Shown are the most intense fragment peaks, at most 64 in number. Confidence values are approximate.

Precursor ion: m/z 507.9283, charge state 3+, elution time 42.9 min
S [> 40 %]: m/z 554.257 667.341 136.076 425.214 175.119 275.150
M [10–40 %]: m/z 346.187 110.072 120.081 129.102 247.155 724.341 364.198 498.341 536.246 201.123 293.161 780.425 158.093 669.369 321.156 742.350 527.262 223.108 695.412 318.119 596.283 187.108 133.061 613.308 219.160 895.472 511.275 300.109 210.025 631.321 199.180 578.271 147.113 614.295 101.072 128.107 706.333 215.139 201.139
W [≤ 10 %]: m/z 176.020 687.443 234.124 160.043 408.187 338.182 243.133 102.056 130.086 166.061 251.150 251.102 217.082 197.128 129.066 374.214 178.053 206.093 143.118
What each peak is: y1 +R = 175.119, y2 +Y = 338.182, y3 +S = 425.214, y4 +E = 554.257, y5 +L = 667.341, y6 +L = 780.425, b2 +(ac)-IH = 293.161, b3 +A = 364.198, b4 +Y = 527.262, b5 +S = 614.295, b6 +Q = 742.350, y1-NH3 = 158.093, y2-NH3 = 321.156, y3-NH3 = 408.187, y4-H2O = 536.246, b2-H2O = 275.150, b3-H2O = 346.187, b5-H2O = 596.283, b6-H2O = 724.341, a1 = 128.107, LE-CO internal = 215.139, ES internal = 217.082, YS-CO internal = 223.108, LE internal = 243.133, YS internal = 251.102, immonium Q = 101.072, immonium E = 102.056, immonium H = 110.072, immonium Y = 136.076
Match: (ac)-IHAYSQLLESYR
Probability correct: 0.99
PTMs: acetylation on the N-terminus; Formula: C69H104N18O21; Calculated mass: 1520.7623 Da; Mass error: +0.5 ppm; Matched intensity: 62%; Bond coverage: 10 of 11; Protein match: 26S proteasome non-ATPase regulatory subunit 6 (PSMD6, Q15008); Position in protein: 301-312; Order taken from the database: I1-H2

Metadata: Source organism: Homo sapiens. Conditions of this sample: material: ejaculated spermatozoa. The digest was prepared with trypsin. How were the ions fragmented? By HCD.